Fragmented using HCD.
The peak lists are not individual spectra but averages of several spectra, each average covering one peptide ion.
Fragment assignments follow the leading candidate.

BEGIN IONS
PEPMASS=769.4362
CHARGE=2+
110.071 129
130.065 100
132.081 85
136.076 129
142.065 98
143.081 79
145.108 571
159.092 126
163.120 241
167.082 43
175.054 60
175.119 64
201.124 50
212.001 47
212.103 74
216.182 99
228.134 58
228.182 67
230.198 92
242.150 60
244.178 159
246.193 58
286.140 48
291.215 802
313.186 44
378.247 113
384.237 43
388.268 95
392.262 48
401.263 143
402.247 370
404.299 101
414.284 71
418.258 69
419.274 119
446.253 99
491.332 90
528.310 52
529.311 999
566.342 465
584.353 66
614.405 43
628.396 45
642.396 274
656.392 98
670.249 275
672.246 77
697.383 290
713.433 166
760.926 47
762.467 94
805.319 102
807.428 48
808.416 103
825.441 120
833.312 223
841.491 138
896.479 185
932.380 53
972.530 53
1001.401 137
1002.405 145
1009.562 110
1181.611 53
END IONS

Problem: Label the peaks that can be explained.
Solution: 291.215 y1 +K[iTRAQ4plex] | 419.274 y2 +Q | 566.342 y3 +F | 697.383 y4 +M | 825.441 y5 +Q | 896.479 y6 +A | 1009.562 y7 +L | 1181.611 y9 +GD | 244.178 b1 +[iTRAQ4plex]-V | 414.284 b3 +IG | 529.311 b4 +D | 642.396 b5 +L | 713.433 b6 +A | 841.491 b7 +Q | 972.530 b8 +M | 401.263 y2-H2O | 402.247 y2-NH3 | 808.416 y5-NH3 | 216.182 a1 | 614.405 a5 | 760.926 precursor-NH3 2+ | 286.140 IGD internal | 313.186 LAQ internal | 145.108 cleaved tag

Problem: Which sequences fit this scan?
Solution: [iTRAQ4plex]-VIGDLAQMFQK[iTRAQ4plex]
Confidence: confident

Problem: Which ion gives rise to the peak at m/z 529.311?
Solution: Ion: b4. m/z: 529.311. Corresponds to the first 4 residues (VIGD), charge 1+.